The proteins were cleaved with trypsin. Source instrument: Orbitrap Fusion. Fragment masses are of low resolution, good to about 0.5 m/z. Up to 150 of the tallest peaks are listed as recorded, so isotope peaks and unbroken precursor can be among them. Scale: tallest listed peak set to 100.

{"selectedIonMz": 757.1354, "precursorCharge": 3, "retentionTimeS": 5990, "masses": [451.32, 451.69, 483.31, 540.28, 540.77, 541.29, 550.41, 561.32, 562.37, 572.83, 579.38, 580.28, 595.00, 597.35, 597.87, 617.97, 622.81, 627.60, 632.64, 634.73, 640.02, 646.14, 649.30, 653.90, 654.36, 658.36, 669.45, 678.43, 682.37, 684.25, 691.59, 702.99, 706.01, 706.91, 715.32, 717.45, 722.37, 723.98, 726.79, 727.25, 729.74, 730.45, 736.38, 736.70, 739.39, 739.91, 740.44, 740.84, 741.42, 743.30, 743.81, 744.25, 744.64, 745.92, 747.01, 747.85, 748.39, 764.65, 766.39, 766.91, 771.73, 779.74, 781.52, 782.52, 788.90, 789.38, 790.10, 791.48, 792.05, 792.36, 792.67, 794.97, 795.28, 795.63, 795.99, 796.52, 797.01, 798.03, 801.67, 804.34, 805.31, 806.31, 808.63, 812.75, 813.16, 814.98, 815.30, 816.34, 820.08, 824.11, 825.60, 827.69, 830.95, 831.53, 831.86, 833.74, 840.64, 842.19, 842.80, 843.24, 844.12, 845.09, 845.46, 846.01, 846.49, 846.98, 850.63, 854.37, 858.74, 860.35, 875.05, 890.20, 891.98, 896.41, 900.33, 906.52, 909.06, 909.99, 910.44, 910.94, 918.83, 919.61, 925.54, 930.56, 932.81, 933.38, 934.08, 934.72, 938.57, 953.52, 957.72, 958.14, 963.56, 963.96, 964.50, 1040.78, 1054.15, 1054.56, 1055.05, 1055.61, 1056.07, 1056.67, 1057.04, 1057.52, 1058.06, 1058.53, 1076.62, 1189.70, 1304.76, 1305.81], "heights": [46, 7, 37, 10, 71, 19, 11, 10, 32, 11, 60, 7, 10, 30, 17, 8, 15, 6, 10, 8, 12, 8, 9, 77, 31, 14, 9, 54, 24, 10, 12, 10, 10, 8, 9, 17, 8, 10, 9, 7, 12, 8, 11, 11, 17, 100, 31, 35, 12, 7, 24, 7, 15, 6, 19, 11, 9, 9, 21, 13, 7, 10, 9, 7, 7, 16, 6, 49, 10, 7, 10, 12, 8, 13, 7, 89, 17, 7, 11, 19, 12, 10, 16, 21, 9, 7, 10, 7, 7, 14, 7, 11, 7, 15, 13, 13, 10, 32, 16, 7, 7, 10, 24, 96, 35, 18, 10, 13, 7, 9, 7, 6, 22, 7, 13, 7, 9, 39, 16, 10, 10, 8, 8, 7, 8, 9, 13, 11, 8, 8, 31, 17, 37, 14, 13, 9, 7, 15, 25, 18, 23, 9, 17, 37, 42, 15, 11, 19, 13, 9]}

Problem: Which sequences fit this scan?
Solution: (+304.21)-K(+304.21)IDDLIGDLVQK(+304.21)
Posterior probability: 0.99

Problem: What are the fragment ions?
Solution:
- 739.91: b8²⁺
- 846.01: b10²⁺
- 796.52: b9²⁺
- 653.90: b6²⁺
- 540.77: b4²⁺
- 579.38: y2
- 678.43: y3
- 791.48: y4
- 451.32: y1
- 909.99: b11²⁺
- 963.56: y6
- 483.31: b3²⁺
- 597.35: b5²⁺
- 682.37: b7²⁺
- 1189.70: y8
- 1304.76: y9
- 766.91: y11²⁺
- 1076.62: y7
- 561.32: y2-H2O
- 850.63: b2
- 1305.81: y9 13C
- 906.52: y5
- 580.28: y2 13C

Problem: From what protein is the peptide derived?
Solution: Bis(5'-adenosyl)-triphosphatase ENPP4 (ENPP4, F7GTS7), residues 209 to 220.

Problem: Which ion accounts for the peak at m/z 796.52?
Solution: m/z 796.52, ion b9²⁺, the first 9 residues (KIDDLIGDL), charge 2+.